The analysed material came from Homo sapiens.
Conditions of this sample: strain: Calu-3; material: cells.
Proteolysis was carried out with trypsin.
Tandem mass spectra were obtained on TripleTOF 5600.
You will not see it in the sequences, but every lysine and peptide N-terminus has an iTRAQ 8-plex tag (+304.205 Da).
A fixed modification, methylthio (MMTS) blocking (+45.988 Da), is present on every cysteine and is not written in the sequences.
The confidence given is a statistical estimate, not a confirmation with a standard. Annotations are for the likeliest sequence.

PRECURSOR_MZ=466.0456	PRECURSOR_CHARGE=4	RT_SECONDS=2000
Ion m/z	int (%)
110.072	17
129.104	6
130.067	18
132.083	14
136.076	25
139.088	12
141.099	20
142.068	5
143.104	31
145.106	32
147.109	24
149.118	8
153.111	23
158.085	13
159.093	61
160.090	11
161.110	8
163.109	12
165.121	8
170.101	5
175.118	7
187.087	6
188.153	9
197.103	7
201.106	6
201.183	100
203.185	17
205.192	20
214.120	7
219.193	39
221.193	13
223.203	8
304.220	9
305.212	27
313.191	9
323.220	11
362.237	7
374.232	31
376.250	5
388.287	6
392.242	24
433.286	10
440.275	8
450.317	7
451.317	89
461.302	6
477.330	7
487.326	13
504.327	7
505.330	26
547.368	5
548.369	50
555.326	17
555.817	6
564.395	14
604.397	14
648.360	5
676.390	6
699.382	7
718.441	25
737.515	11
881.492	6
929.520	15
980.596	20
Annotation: imm(Y) = 136.076, intact tag = 305.212, b1 = 392.242, y1 = 451.317, a2 = 477.330, b2-H2O = 487.326, b2 = 505.330, y2 = 548.369, b3 = 604.397, b4 = 718.441, b5 = 881.492
Best match: SIVNYKPK - confident
Modifications: only the fixed ones
Theoretical neutral mass: 1860.1601 Da
Error: -3.6 ppm
Share of listed intensity explained: 28%
Bonds covered: 7 of 7
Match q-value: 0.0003
Organism: Homo sapiens
Stretches of unproven order: none